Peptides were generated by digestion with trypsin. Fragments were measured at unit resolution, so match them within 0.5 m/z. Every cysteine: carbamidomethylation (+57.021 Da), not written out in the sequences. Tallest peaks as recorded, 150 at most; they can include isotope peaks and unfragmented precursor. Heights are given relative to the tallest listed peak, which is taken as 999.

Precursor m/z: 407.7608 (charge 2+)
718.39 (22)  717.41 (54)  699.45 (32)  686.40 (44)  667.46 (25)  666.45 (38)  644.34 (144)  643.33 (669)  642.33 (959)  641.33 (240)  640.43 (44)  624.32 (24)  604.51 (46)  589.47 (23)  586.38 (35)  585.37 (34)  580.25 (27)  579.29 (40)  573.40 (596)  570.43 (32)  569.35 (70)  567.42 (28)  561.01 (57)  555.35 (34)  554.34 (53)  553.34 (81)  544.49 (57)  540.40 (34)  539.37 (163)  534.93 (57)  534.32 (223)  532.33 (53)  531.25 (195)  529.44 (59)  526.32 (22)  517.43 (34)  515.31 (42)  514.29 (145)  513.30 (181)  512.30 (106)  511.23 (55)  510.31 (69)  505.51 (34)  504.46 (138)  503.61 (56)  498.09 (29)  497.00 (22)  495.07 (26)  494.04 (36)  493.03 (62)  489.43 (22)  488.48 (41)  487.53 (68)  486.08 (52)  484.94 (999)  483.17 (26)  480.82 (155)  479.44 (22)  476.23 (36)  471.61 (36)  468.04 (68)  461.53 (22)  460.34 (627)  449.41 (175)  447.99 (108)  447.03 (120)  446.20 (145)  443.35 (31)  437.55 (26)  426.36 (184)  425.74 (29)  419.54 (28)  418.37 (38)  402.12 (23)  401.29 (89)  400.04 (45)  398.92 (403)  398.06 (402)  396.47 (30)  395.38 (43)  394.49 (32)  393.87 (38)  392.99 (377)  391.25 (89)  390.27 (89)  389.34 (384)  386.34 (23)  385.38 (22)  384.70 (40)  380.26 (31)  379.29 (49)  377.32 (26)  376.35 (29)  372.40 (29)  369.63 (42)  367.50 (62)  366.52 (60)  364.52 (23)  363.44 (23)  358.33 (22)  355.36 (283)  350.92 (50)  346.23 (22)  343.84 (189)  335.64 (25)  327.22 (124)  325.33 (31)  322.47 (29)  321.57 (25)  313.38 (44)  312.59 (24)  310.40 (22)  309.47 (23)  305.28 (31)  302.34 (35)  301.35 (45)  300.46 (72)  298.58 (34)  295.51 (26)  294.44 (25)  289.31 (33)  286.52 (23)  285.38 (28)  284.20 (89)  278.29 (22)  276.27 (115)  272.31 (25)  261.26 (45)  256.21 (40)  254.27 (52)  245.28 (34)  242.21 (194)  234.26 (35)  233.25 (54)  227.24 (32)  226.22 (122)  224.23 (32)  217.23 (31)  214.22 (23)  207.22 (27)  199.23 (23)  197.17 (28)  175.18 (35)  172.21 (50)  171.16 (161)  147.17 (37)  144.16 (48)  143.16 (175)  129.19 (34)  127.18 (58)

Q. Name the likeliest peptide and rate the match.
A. AGIIALTR (very strong, 99%)

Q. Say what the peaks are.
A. 175.18 [y1], 276.27 [y2], 389.34 [y3], 460.34 [y4], 573.40 [y5], 343.84 [y6++], 129.19 [b2], 242.21 [b3], 355.36 [b4], 426.36 [b5], 539.37 [b6], 640.43 [b7], 224.23 [b3-H2O], 214.22 [a3], 398.92 [precursor-H2O++], 390.27 [y3 isotope], 461.53 [y4 isotope], 540.40 [b6 isotope]

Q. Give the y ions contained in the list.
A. y1, y2, y3, y4, y5 and y6.

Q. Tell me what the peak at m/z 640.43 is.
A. For m/z 640.43, the assignment is b7: the first 7 residues (AGIIALT), charge 1+.

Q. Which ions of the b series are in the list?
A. b2, b3, b4, b5, b6 and b7.

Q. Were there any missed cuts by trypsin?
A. None present.